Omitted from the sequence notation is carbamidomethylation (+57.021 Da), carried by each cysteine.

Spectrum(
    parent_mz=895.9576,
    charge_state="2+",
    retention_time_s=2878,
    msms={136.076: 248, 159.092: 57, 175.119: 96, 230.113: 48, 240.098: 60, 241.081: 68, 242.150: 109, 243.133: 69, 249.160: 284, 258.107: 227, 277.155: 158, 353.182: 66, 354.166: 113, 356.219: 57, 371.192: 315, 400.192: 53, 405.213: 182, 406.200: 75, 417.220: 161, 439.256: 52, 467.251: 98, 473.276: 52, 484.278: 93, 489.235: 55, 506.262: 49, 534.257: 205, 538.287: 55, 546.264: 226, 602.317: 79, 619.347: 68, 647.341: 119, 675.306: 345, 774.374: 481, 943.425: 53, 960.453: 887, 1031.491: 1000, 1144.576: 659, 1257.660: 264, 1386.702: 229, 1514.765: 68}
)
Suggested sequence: YLQELLAWVEENQR, probability 99%
Elemental formula: C81H123N21O25
Calculated mass: 1789.8999 Da
Intensity explained: 91%
Cleavages seen: 11 of 13
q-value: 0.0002
Precursor neutral mass: 1789.901 Da
Order taken from the database: Y1-L2, N12-Q13
Identified fragments: y8 1031.491; y7 960.453; y9 1144.576; y6 774.374; y5 675.306; internal-LQE 371.192; a2 249.160; y10 1257.660; Y immonium 136.076; y11 1386.702; internal-QE 258.107; y4 546.264; b4 534.257; b3 405.213; y3 417.220; b2 277.155; b5 647.341; internal-LQ 242.150; y1 175.119; internal-LQEL 484.278; internal-EL 243.133; a5 619.347; y12 1514.765; internal-LQE-H2O 353.182; internal-QE-H2O 240.098; W immonium 159.092; internal-ELL 356.219; y7-NH3 943.425; y3-NH3 400.192; a4 506.262; internal-QE-CO 230.113

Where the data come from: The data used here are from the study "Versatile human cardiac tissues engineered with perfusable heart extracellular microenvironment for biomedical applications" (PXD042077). Derived from Sus scrofa domesticus. Recorded for this sample: material: decellularized heart extracellular matrix hydrogel. The peptides result from digestion with trypsin. Acquired on Q Exactive HF with HCD.